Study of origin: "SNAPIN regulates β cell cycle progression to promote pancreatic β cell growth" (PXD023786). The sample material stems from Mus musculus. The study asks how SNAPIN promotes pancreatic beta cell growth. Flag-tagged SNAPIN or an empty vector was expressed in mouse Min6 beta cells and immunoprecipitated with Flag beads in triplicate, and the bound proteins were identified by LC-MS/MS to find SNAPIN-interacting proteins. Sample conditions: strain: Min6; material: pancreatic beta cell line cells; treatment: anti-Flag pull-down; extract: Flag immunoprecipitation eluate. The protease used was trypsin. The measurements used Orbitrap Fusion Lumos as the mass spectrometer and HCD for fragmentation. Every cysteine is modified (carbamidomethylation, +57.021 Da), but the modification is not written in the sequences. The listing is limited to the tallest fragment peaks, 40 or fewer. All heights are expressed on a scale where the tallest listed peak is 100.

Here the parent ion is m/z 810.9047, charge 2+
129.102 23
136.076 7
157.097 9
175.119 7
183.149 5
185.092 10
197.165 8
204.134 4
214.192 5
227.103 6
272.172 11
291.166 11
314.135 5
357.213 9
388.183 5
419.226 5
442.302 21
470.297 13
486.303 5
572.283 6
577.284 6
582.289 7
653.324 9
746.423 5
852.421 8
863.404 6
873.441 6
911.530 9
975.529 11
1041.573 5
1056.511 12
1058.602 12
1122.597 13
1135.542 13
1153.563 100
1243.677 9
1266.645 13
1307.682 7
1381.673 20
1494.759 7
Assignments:
m/z 157.097: a2
m/z 175.119: y1
m/z 185.092: b2
m/z 272.172: y2
m/z 314.135: b3
m/z 486.303: y4
m/z 746.423: y6
m/z 911.530: y8-CH4SO
m/z 975.529: y8
m/z 1058.602: y9-CH4SO
m/z 1122.597: y9
m/z 1243.677: y11-CH4SO
m/z 1307.682: y11
Match: SPEGQFTQLM(ox)TLPR, 0.99
Elemental formula: C70H113N19O23S
Precursor mass error: -1.8 ppm
Backbone bonds with an ion: 8 of 13
Source protein: Phosphatidate cytidylyltransferase, mitochondrial (Tamm41, Q3TUH1)
Protein's organism: Mus musculus
Neutral mass: 1619.795 Da
Order not fixed by the main ion series: S1-P2, G4-Q5, T7-Q8, L9-M10, T11-L12